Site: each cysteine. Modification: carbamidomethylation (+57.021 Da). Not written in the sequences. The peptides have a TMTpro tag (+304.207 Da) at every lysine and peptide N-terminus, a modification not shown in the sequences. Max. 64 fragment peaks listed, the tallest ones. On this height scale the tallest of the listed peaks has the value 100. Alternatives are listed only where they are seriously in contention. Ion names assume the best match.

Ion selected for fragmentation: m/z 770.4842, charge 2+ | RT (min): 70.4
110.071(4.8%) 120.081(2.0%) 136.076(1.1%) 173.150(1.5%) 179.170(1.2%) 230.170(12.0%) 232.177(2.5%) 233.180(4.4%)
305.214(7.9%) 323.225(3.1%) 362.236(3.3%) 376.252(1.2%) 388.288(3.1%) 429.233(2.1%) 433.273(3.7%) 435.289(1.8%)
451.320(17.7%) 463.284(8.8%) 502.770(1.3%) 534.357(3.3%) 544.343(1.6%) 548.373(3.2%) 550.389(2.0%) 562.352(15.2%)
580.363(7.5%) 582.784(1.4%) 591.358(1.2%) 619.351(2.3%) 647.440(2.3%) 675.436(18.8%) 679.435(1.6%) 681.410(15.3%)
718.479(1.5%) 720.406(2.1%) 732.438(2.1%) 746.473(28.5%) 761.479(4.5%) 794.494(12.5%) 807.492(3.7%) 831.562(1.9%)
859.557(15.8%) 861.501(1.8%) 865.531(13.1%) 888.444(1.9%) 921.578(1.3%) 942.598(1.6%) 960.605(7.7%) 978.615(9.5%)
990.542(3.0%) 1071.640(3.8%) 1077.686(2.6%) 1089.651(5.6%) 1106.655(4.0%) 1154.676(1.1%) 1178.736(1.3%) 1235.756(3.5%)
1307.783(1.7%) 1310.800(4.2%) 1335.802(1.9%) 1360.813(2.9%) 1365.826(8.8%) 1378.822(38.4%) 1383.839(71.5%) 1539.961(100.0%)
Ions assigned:
y(1) +K	451.320
y(2) +E	580.363
y(3) +T	681.410
y(4) +L	794.494
y(5) +A	865.531
y(5)²⁺	433.273
y(6) +L	978.615
y(7) +V	1077.686
y(8) +T	1178.736
b(1) +G	362.236
b(2) +T	463.284
b(3) +V	562.352
b(4) +L	675.436
b(5) +A	746.473
b(6) +L	859.557
b(7) +T	960.605
b(8) +E	1089.651
b(3)-H2O	544.343
b(7)-H2O	942.598
b(8)-H2O	1071.640
a(2)	435.289
a(3)	534.357
a(4)	647.440
a(5)	718.479
a(6)	831.562
p-H2O²⁺	761.479
p	1539.961
whole tag	305.214
Possible sequences:
1. GTVLALTEK (99%)
PTMs: only the fixed ones; Monoisotopic mass: 1538.9529 Da; Explained intensity: 61%; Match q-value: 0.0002; Species: Rattus norvegicus; Observed mass: 1538.954 Da

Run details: Organism of origin: Rattus norvegicus. Sample details: material: hippocampus; time: young adult (8 weeks old at start); tmt mix: ethanol gavage and water gavage rats; fraction: 11. Protein digestion was performed with trypsin. Instrument | Q Exactive HF.